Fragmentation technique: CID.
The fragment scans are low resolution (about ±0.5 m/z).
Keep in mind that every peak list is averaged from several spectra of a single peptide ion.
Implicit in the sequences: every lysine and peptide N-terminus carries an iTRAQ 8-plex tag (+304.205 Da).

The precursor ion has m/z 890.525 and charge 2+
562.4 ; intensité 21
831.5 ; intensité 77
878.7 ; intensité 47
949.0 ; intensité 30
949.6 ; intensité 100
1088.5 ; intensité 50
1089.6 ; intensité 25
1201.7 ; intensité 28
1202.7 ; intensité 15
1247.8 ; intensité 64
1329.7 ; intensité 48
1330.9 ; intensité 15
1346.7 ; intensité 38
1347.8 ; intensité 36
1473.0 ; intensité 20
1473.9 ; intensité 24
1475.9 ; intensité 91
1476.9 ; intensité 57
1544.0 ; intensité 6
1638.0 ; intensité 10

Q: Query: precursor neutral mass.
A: M = (m/z − 1.00728) × 2 = 1779.035 Da.

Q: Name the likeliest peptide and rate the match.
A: EVAQVAGELQK
Assignment confidence: 0.99

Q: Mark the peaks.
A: y2-17 (562.4) | b5 (831.5) | y5 (878.7) | y6 (949.6) | b8 (1088.5) | b8 isotope (1089.6) | b9 (1201.7) | b9 isotope (1202.7) | y9 (1247.8) | b10 (1329.7) | b10 isotope (1330.9) | y10 (1346.7) | y10 isotope (1347.8)

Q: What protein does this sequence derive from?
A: Probable plastid-lipid-associated protein 8, chloroplastic (PAP8, Q941D3), residues 92 to 102.

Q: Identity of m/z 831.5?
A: The annotation at m/z 831.5 is b5, which stands for the first 5 residues (EVAQV), charge 1+.

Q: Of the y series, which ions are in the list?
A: y5, y6, y9 and y10.